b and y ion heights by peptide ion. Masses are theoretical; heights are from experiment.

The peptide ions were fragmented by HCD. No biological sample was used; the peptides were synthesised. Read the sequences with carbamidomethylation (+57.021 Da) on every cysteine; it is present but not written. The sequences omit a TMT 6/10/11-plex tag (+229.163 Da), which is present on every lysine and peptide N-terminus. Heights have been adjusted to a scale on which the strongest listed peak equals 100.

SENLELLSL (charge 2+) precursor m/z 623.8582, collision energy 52
(132.102, 14) (y1+)
(219.134, 12) (y2+)
(317.202, 13) (b1+)
(446.245, 40) (b2+)
(560.288, 100) (b3+)
(673.372, 32) (b4+)
(802.414, 24) (b5+)

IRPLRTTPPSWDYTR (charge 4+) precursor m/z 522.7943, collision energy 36
(175.119, 67) (y1+)
(250.181, 36) (b2++)
(276.167, 17) (y2+)
(289.203, 4) (b5+++)
(322.885, 4) (b6+++)
(343.254, 15) (b1+)
(355.250, 3) (b4++)
(356.568, 12) (b7+++)
(370.672, 4) (y5++)
(388.919, 13) (b8+++)
(421.270, 34) (b9+++)
(433.300, 13) (b5++)
(439.230, 99) (y3+)
(450.280, 26) (b10+++)
(462.714, 4) (y7++)
(534.348, 5) (b7++)
(550.649, 94) (b12+++)
(554.257, 100) (y4+)
(605.003, 9) (b13+++)
(631.401, 5) (b9++)
(638.686, 12) (b14+++)
(674.917, 39) (b10++)
(740.336, 52) (y5+)
(795.407, 18) (y13++)
(825.470, 28) (b12++)
(827.368, 54) (y6+)
(924.421, 40) (y7+)
(1021.474, 22) (y8+)

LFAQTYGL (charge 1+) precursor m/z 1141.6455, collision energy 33
(189.123, 1) (y2+)
(343.254, 76) (b1+)
(352.187, 3) (y3+)
(453.234, 2) (y4+)
(490.323, 87) (b2+)
(561.360, 80) (b3+)
(581.293, 1) (y5+)
(689.418, 100) (b4+)
(790.466, 68) (b5+)
(953.529, 30) (b6+)
(1010.551, 21) (b7+)

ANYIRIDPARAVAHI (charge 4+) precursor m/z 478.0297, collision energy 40
(132.102, 6) (y1+)
(269.161, 6) (y2+)
(301.207, 3) (b1+)
(340.198, 2) (y3+)
(415.250, 9) (b2+)
(417.751, 7) (y8++)
(424.253, 11) (b5++)
(480.795, 2) (b6++)
(490.951, 7) (b11+++)
(523.974, 15) (b12+++)
(538.309, 100) (b7++)
(547.653, 9) (b13+++)
(578.314, 12) (b3+)
(586.835, 2) (b8++)
(593.339, 3) (b14+++)
(622.353, 4) (b9++)
(691.398, 3) (b4+)
(785.457, 2) (b12++)
(820.975, 1) (b13++)
(834.494, 2) (y8+)
(847.499, 1) (b5+)
(1075.610, 1) (b7+)

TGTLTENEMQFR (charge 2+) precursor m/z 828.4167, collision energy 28
(175.119, 73) (y1+)
(331.218, 91) (b1+)
(388.239, 33) (b2+)
(450.246, 20) (y3+)
(489.287, 57) (b3+)
(581.286, 97) (y4+)
(602.371, 51) (b4+)
(703.419, 26) (b5+)
(824.372, 79) (y6+)
(832.461, 72) (b6+)
(946.504, 23) (b7+)
(953.415, 25) (y7+)
(1054.462, 50) (y8+)
(1075.547, 100) (b8+)
(1206.587, 35) (b9+)
(1325.615, 62) (y11+)
(1334.646, 40) (b10+)
(1481.714, 29) (b11+)

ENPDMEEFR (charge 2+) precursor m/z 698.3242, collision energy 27
(175.119, 29) (y1+)
(322.187, 100) (y2+)
(359.213, 33) (b1+)
(451.230, 23) (y3+)
(473.256, 31) (b2+)
(580.273, 2) (y4+)
(685.335, 93) (b4+)
(711.313, 84) (y5+)
(816.376, 12) (b5+)
(923.393, 20) (y7+)
(945.419, 24) (b6+)
(1037.436, 18) (y8+)
(1074.461, 57) (b7+)
(1221.530, 7) (b8+)

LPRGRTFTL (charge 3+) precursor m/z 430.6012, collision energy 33
(132.102, 100) (y1+)
(233.150, 55) (y2+)
(298.708, 42) (b3++)
(343.254, 84) (b1+)
(405.269, 13) (b5++)
(474.275, 42) (y8++)
(529.327, 10) (b7++)
(579.851, 6) (b8++)
(694.388, 39) (y6+)